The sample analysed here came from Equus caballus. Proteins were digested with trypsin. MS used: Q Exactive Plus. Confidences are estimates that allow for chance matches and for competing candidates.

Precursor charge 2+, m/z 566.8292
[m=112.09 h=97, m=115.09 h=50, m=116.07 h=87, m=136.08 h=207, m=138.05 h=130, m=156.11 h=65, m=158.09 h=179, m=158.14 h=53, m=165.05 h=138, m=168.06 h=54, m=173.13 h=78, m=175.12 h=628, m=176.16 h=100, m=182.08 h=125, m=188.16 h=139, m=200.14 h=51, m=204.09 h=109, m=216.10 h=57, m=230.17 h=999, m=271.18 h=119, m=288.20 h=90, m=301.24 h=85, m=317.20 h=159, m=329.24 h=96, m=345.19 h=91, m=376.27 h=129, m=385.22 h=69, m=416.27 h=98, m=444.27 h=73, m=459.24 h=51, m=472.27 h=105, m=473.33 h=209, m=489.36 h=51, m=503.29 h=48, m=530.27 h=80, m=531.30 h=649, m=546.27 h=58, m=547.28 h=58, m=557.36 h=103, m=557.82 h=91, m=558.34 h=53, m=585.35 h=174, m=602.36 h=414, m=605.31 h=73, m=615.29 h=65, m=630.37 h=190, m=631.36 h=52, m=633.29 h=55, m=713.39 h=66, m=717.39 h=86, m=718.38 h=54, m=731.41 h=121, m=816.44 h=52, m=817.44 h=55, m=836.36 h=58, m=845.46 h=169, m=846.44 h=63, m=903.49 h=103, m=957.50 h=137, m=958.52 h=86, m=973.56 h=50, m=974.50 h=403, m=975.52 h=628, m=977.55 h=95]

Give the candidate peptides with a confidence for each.
[TMT6plex]-SVDVTNLR [confident, 99%]

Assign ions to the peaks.
112.09,imm R-NH3
158.09,y1-NH3
175.12,y1
230.17,whole tag
271.18,y2-NH3
288.20,y2
317.20,b1
385.22,y3-NH3
416.27,b2
503.29,y4
531.30,b3
557.82,parent-H2O++
602.36,y5
630.37,b4
717.39,y6
731.41,b5
845.46,b6

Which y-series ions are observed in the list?
y1, y2, y4, y5 and y6.